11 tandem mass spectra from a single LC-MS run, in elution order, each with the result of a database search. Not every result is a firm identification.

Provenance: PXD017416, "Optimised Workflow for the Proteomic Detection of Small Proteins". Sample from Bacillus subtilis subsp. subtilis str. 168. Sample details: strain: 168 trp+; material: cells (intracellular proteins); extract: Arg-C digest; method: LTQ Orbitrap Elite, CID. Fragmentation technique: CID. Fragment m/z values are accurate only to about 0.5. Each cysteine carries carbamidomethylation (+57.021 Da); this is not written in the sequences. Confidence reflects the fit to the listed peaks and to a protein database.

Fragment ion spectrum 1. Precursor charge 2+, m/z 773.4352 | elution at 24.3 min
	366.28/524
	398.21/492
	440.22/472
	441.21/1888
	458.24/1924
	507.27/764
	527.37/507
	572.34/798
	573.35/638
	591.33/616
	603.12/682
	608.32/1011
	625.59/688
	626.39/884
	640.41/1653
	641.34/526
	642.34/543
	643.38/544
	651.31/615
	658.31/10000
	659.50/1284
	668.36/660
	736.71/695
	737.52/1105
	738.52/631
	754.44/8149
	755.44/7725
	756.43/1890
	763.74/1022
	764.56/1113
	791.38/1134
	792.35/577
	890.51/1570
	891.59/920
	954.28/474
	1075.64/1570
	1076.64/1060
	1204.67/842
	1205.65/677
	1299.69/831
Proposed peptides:
- AGVIEGKVSTVEEVK selected as M+1	99%
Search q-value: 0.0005; Species: Bacillus subtilis; Measured neutral mass: 1544.856 Da (M+1 peak)
Annotation:
527.37  b6
737.52  y14 2+ or b8-NH3
754.44  b8
763.74  parent-H2O 2+
791.38  y7
792.35  y7 iso1
890.51  y8
891.59  y8 iso1
1075.64  y10
1076.64  y10 iso1
1204.67  y11
1205.65  y11 iso1
1299.69  b13

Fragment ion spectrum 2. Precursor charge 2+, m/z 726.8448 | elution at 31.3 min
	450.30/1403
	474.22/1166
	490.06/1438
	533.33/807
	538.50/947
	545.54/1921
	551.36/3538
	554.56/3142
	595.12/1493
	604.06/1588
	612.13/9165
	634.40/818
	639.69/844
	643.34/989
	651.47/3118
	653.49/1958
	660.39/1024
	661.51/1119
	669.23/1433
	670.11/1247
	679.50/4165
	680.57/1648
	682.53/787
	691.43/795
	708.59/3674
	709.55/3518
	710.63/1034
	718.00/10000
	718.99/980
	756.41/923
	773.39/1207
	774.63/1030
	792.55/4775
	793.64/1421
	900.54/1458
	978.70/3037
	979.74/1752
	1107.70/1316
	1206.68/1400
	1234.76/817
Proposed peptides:
- NDDEWLKTTMAK selected as M+1	99%
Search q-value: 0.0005; Species: Bacillus subtilis; Measured neutral mass: 1451.675 Da (M+1 peak)
Annotation:
450.30  y4
474.22  b4
490.06  y8 2+
533.33  y5-H2O
545.54  y9-H2O 2+
551.36  y5
554.56  y9 2+
612.13  y10 2+
643.34  b5-NH3
653.49  b11 2+
660.39  b5
679.50  y6
680.57  y6 iso1
756.41  b6-NH3
773.39  b6
792.55  y7
793.64  y7 iso1
978.70  y8
979.74  y8 iso1
1107.70  y9
1234.76  b10

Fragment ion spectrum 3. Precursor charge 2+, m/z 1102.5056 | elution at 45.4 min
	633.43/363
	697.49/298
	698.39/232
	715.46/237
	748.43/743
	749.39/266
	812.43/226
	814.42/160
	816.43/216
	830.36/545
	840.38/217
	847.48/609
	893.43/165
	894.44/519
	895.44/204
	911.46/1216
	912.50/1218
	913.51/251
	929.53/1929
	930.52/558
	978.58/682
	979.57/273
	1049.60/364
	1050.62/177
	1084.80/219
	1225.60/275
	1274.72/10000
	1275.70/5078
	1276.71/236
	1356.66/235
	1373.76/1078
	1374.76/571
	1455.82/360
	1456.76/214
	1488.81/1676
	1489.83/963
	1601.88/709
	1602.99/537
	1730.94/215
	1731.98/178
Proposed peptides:
- ASENAEIDVPQAMVDTELDR selected as M+1	90%
Species: Bacillus subtilis; Measured neutral mass: 2202.997 Da (M+1 peak)
Annotation:
633.43  y5
697.49  b7-H2O
715.46  b7
748.43  y6
749.39  y6 iso1
812.43  b8-H2O
830.36  b8
847.48  y7
911.46  b9-H2O
912.50  b9-NH3
913.51  b9-NH3 iso1
929.53  b9
930.52  b9 iso1
978.58  y8
979.57  y8 iso1
1049.60  y9
1050.62  y9 iso1
1225.60  b12
1274.72  y11
1275.70  y11 iso1
1356.66  b13
1373.76  y12
1374.76  y12 iso1
1455.82  b14
1456.76  b14 iso1
1488.81  y13
1489.83  y13 iso1
1601.88  y14
1602.99  y14 iso1
1730.94  y15
1731.98  y15 iso1

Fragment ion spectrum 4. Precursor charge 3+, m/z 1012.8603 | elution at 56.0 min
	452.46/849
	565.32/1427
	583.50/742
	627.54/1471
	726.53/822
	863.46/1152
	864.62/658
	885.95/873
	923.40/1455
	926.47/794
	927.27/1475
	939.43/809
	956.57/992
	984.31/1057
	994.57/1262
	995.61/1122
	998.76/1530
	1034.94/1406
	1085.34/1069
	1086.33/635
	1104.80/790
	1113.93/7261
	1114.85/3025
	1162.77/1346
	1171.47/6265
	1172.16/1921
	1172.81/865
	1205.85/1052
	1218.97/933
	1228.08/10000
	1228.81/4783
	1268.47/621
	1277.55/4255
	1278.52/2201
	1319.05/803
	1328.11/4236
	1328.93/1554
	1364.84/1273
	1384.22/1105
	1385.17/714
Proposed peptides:
- IGVLTVLN(deam)GTTDEETAKDIAMHVAAVNPR	35%
- another sequence or form	65%
Measured neutral mass: 3035.559 Da
Annotation:
565.32  b6-H2O
583.50  b6
627.54  y6
726.53  y7
863.46  y8
864.62  y8 iso1
923.40  y26 3+
926.47  y17 2+
956.57  y27 3+
984.31  y18 2+
994.57  y9
1034.94  y19 2+
1085.34  y20 2+
1104.80  y21-H2O 2+
1113.93  y21 2+
1171.47  y22 2+
1205.85  b23 2+
1228.08  y23 2+
1277.55  y24 2+
1328.11  y25 2+
1384.22  y26 2+

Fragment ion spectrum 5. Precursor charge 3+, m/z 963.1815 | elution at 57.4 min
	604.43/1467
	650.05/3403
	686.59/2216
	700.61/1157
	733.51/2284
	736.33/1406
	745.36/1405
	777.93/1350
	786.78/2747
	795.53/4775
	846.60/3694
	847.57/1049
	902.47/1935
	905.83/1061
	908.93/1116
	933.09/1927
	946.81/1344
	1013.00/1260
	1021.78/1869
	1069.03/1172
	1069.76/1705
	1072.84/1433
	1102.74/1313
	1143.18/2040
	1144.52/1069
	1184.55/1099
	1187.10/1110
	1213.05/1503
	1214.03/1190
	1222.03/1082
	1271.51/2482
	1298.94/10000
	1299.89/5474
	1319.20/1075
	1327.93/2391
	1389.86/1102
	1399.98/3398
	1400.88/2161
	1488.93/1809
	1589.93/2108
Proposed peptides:
- NLDKLNGFAEGTEVTPELLLETGVISK	90%
Error: +0.0 ppm; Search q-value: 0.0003; Species: Bacillus subtilis; Measured neutral mass: 2886.523 Da; Specificity: one end was not made by the enzyme
Annotation:
604.43  y6
650.05  y12 2+
686.59  b13-H2O 2+
700.61  y13 2+
733.51  y7
745.36  b14 2+
795.53  b15 2+
846.60  y8
847.57  y8 iso1
902.47  b8
908.93  b17 2+
1021.78  b19 2+
1072.84  y10
1102.74  b10
1222.03  b23 2+
1271.51  b24 2+
1298.94  y12
1299.89  y12 iso1
1327.93  b25 2+
1389.86  b13
1399.98  y13
1400.88  y13 iso1
1488.93  b14
1589.93  b15

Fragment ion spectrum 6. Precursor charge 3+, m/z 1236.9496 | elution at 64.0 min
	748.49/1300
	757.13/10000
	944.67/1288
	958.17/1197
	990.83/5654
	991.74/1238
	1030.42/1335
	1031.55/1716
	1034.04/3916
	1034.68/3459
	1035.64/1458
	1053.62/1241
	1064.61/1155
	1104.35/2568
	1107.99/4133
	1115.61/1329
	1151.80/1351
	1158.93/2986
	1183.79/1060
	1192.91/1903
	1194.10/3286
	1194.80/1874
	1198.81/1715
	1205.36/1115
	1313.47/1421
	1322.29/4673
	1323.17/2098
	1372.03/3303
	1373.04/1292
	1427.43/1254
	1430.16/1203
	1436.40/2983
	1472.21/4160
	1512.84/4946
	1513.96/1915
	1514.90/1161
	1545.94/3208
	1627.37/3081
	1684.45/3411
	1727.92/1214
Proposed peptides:
- NPENYFAEVEQATFSPGTLVPGIDVSPDKMLQGR selected as M+2	70%
- NPENYFAEVEQ(deam)ATFSPGTLVPGIDVSPDKMLQGR selected as M+1	15%
- NPENYFAEVEQATFSPGTLVPGIDVSPDKMLQ(deam)GR selected as M+1	5%
Species: Bacillus subtilis; Measured neutral mass: 3707.827 Da (M+2 peak)
Annotation under the best match:
757.13  y14 2+
944.67  y8
958.17  y27 3+
990.83  y19 2+
1031.55  y9
1034.04  y20 2+
1064.61  b9
1107.99  y21 2+
1194.10  y23 2+
1322.29  y25 2+
1372.03  y26 2+
1427.43  y27-H2O 2+
1436.40  y27 2+
1472.21  y28 2+
1512.84  y14
1513.96  y14 iso1
1727.92  b15

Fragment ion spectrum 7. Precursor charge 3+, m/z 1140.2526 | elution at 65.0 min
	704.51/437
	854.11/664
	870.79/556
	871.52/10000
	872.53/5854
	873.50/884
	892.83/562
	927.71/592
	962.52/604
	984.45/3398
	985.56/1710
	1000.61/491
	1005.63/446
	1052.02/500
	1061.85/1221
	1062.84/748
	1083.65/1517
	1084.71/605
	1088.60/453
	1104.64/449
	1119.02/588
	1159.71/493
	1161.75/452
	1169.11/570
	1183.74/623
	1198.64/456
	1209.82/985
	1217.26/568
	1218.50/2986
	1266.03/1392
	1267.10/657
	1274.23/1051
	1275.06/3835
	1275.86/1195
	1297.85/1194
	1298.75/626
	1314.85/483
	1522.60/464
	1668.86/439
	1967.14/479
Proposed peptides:
- KLNIPIIGIVDTN(deam)CDPDEIDVVIPANDDAIR	30%
- KLN(deam)IPIIGIVDTNCDPDEIDVVIPANDDAIR	10%
- KLNIPIIGIVDTNCDPDEIDVVIPAN(deam)DDAIR	5%
- another sequence or form	55%
Measured neutral mass: 3417.736 Da
Annotation under the best match:
871.52  y8
872.53  y8 iso1
962.52  b9
984.45  y9
985.56  y9 iso1
1061.85  b10 or b19 2+
1083.65  y10
1084.71  y10 iso1
1119.02  b20 2+
1218.50  b22 2+
1266.03  b23-H2O 2+
1275.06  b23 2+
1297.85  y12
1298.75  y12 iso1

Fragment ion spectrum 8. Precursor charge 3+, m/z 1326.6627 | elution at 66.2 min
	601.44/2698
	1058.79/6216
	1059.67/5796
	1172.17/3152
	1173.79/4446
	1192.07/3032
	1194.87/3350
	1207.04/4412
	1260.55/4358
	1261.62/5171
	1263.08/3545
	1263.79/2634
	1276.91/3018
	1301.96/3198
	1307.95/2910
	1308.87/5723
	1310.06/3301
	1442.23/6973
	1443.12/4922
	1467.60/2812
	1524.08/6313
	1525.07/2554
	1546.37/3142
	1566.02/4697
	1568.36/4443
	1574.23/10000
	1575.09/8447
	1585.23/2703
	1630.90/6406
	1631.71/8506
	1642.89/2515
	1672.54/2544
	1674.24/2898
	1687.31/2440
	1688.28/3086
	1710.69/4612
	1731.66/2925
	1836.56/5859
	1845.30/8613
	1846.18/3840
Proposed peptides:
- EGTDLSIITYGAMVHESLKAADELEKDGISAEVVDLR selected as M+3	90%
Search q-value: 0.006; Species: Bacillus subtilis; Measured neutral mass: 3976.966 Da (M+3 peak)
Annotation:
601.44  y5
1058.79  y10
1173.79  y11
1192.07  y33 3+ or b34 3+
1263.08  y23 2+
1263.79  y35 3+
1301.96  y12
1442.23  y27 2+
1574.23  y29 2+
1687.31  y31 2+
1688.28  b32 2+

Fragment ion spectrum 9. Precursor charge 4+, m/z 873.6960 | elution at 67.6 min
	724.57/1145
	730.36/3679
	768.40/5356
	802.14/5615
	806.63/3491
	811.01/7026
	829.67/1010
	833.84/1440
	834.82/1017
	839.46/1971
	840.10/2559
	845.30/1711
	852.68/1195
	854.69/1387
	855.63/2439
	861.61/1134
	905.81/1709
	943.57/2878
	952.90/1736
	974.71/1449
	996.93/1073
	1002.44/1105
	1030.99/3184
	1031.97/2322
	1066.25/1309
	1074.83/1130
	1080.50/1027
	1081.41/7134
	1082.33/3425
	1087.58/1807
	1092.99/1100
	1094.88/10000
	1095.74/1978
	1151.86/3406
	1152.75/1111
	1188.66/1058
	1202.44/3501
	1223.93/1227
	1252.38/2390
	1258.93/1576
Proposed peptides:
- YSPDSIIVVLTNPVDAMTYAVYKESGFPKER selected as M+2	45%
- YSPDSIIVVLTN(deam)PVDAMTYAVYKESGFPKER selected as M+1	20%
- another sequence or form	35%
Measured neutral mass: 3490.755 Da (M+2 peak)
Annotation under the best match:
730.36  y19 3+
768.40  y20 3+
802.14  y21 3+
905.81  y24 3+
974.71  b9
996.93  y17 2+
1087.58  b10
1094.88  y19 2+
1151.86  y20 2+
1188.66  b11
1202.44  y21 2+
1258.93  y22 2+

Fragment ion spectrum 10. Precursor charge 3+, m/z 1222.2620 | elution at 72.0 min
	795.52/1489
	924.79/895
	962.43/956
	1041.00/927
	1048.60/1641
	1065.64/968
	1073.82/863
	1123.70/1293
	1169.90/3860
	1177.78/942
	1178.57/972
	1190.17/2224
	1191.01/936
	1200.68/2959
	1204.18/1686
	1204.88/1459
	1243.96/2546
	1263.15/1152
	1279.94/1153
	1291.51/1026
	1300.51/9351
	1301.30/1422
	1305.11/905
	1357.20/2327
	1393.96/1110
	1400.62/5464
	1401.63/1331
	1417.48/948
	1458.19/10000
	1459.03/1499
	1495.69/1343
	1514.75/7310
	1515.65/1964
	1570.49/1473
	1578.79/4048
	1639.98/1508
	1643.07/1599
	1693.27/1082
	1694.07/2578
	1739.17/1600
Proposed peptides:
- MFTEQLDSIISFAEELNEVNTDN(deam)VEPTTHVLK	30%
- MFTEQLDSIISFAEELNEVN(deam)TDNVEPTTHVLK	25%
- MFTEQLDSIISFAEELN(deam)EVNTDNVEPTTHVLK	25%
- another sequence or form	20%
Species: Bacillus subtilis; Measured neutral mass: 3663.764 Da
Annotation under the best match:
795.52  y7
962.43  y17 2+
1065.64  b9
1178.57  b10
1200.68  y21 2+
1243.96  y22 2+
1300.51  y23 2+
1357.20  y24 2+
1400.62  y25 2+
1458.19  y26 2+
1514.75  y27 2+
1578.79  y28 2+
1694.07  y30 2+

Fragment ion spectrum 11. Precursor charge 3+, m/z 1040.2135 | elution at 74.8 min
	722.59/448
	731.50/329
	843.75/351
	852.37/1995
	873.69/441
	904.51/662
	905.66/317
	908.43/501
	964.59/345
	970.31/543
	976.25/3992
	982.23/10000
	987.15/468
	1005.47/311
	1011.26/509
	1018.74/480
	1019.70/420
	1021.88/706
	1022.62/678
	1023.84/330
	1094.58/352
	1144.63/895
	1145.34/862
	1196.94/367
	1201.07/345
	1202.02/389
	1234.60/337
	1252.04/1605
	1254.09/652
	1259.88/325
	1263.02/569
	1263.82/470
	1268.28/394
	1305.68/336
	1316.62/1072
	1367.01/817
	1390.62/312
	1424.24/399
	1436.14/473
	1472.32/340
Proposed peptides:
- SSPNTETLTQMIEEISQKLNMLNVGVIK selected as M+1	80%
- SSPNTETLTQMIEEISQKLN(deam)MLNVGVIK	5%
- another sequence or form	15%
Species: Bacillus subtilis; Measured neutral mass: 3117.619 Da (M+1 peak)
Annotation under the best match:
843.75  y15 2+
873.69  y8
964.59  y17 2+
976.25  y26-H2O 3+ or y26-NH3 3+
982.23  y26 3+
1144.63  y20 2+
1201.07  y21 2+
1252.04  y22 2+
1316.62  y23 2+
1367.01  y24 2+
1472.32  y26 2+